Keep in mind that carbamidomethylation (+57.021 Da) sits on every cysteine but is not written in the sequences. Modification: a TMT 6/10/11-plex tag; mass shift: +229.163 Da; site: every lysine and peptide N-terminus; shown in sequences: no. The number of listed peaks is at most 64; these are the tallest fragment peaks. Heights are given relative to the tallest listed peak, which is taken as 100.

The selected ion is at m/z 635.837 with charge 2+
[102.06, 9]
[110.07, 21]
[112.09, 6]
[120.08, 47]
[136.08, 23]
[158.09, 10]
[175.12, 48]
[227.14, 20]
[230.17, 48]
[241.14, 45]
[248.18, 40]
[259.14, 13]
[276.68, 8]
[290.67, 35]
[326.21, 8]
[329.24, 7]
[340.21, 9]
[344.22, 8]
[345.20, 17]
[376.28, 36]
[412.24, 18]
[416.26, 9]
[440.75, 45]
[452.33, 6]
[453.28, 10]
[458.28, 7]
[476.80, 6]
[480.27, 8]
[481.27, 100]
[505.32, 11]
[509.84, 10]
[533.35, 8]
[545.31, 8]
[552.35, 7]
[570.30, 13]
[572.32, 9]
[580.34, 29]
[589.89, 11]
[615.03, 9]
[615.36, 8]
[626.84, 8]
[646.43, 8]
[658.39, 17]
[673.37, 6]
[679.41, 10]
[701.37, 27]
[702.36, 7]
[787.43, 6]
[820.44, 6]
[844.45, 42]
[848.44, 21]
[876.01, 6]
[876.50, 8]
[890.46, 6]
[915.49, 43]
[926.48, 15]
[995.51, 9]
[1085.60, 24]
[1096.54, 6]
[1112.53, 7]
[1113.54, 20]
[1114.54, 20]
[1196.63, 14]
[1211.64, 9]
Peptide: DINEFFTR
Chance of being right: 99%
Competing matches: none close
PTMs: only the fixed ones
Share of listed intensity explained: 29%
Species: Rattus norvegicus
Measured neutral mass: 1269.659 Da
Order not shown by the fragments: none
Peak annotations: 175.12 = y1, 570.30 = y4, 926.48 = y7, 345.20 = b1, 458.28 = b2, 572.32 = b3, 701.37 = b4, 848.44 = b5, 995.51 = b6, 1096.54 = b7, 158.09 = y1-17, 259.14 = y2-17, 673.37 = a4, 820.44 = a5, 626.84 = p-18^2+, 102.06 = imm E, 112.09 = imm R-17, 120.08 = imm F, 230.17 = cleaved tag

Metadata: Origin (species): Rattus norvegicus. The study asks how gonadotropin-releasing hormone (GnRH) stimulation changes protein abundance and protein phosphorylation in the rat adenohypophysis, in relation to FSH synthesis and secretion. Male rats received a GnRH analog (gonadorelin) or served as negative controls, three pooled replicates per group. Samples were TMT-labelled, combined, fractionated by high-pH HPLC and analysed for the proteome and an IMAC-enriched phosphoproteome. The peptides result from digestion with trypsin. Mass spectrometer Q Exactive HF, fragmentation HCD.